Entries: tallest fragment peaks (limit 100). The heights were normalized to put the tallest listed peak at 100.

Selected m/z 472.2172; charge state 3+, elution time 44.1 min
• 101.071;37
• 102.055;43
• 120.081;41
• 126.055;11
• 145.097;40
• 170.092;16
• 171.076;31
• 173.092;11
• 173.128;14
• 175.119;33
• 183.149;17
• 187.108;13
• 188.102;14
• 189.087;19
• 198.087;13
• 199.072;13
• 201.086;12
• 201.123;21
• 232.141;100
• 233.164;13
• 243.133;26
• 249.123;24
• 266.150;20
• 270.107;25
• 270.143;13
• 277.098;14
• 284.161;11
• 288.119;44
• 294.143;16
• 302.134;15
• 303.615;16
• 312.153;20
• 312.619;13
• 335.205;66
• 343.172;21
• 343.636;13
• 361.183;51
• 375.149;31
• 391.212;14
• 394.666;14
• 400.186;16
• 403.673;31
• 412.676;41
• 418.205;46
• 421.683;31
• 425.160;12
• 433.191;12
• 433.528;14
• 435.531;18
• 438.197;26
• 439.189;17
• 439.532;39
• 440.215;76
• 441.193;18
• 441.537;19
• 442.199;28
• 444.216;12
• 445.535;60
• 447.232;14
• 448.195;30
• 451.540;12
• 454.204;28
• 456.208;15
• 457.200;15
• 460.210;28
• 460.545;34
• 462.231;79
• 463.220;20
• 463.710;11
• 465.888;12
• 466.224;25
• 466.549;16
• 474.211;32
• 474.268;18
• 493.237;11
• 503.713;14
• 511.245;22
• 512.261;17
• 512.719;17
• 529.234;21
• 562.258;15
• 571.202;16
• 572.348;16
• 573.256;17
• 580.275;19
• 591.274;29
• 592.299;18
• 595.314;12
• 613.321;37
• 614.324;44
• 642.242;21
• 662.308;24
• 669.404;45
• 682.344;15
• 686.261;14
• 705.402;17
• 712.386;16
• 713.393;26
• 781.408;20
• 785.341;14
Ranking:
  QSLEASLAETEGR plus an aluminium ion in place of three protons (+23.958 Da), site not determined | 90%
Fragment annotation:
  101.07 a1
  102.06 imm. E
  175.12 y1
  188.10 a2
  198.09 b2-H2O
  199.07 b2-NH3
  232.14 y2
  270.11 internal EAS-H2O
  288.12 internal EAS
  312.15 b3-NH3
  343.17 y3-H2O
  343.64 y6++
  361.18 y3
  400.19 y7++
  425.16 internal SLAE(+23.96)
  440.22 b4-H2O
  441.19 b4-NH3
  444.22 y4-H2O
  462.23 y4
  466.55 precursor-NH3+++
  511.25 b5-H2O
  591.27 y11-H2O++
  686.26 y6

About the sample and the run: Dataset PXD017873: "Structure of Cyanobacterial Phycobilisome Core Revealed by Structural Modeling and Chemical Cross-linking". The material is from Synechocystis sp. PCC 6803 substr. GT-S. Proteins were cut into peptides with trypsin. Data were collected on Q Exactive HF.